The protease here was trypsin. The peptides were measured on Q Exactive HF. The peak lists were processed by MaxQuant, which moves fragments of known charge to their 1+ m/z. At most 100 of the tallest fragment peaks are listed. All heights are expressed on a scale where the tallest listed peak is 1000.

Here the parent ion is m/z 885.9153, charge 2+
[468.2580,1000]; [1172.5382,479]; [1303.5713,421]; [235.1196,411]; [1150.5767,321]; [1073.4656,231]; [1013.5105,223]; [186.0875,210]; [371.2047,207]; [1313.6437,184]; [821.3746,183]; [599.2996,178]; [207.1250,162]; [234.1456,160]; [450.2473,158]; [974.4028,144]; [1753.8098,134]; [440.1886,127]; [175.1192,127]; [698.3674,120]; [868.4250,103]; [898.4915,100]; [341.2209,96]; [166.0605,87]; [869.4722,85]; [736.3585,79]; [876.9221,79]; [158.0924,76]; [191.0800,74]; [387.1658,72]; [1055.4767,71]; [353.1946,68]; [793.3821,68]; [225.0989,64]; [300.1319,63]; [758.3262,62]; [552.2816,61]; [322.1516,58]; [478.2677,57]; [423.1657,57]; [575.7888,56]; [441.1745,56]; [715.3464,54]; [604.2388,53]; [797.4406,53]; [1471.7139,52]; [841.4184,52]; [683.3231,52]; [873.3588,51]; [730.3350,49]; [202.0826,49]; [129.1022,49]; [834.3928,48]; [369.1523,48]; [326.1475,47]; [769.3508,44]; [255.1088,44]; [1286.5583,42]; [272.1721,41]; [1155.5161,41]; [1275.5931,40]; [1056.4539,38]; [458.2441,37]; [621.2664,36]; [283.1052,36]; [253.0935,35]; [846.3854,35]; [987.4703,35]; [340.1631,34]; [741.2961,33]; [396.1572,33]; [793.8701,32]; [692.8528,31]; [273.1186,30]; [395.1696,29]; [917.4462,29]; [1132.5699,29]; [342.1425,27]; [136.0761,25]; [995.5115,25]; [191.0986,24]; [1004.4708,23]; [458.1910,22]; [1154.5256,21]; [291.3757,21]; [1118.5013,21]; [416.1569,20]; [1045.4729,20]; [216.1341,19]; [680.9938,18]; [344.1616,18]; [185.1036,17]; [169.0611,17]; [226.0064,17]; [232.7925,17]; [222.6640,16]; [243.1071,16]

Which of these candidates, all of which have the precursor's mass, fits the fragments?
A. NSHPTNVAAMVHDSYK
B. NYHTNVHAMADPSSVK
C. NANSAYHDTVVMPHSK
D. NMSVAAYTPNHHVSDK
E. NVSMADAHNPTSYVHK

C - NANSAYHDTVVMPHSK. Looking at matched b and y ions, we get 2 for A, 1 for B, 25 for C, 0 for D and 0 for E.

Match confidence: firm
Peak assignments:
y2 234.1456
y3 371.2047
y4 468.2580
y5 599.2996
y6 698.3674
y7 797.4406
y8 898.4915
y9 1013.5105
y10 1150.5767
y10++ 575.7888
y11 1313.6437
y12++ 692.8528
y13 1471.7139
y13++ 736.3585
y14++ 793.3821
b2 186.0875
b3 300.1319
b4 387.1658
b6 621.2664
b7 758.3262
b8 873.3588
b9 974.4028
b10 1073.4656
b11 1172.5382
b12 1303.5713
b14++ 769.3508
y1-H2O 129.1022
y2-H2O 216.1341
y3-H2O 353.1946
y4-H2O 450.2473
y9-H2O 995.5115
y10-H2O 1132.5699
b2-NH3 169.0611
b3-NH3 283.1052
b4-H2O 369.1523
b5-H2O 440.1886
b5-NH3 441.1745
b6-NH3 604.2388
b7-NH3 741.2961
b10-H2O 1055.4767
b10-NH3 1056.4539
b11-H2O 1154.5256
b11-NH3 1155.5161
b12-NH3 1286.5583
a2 158.0924
a7 730.3350
a10 1045.4729
a12 1275.5931
precursor-H2O++ 876.9221
NS internal 202.0826
PH-CO internal 207.1250
HS internal 225.0989
PH internal 235.1196
HD internal 253.0935
ANS-H2O internal 255.1088
ANS internal 273.1186
PHS internal 322.1516
YHD internal 416.1569
imm. Y 136.0761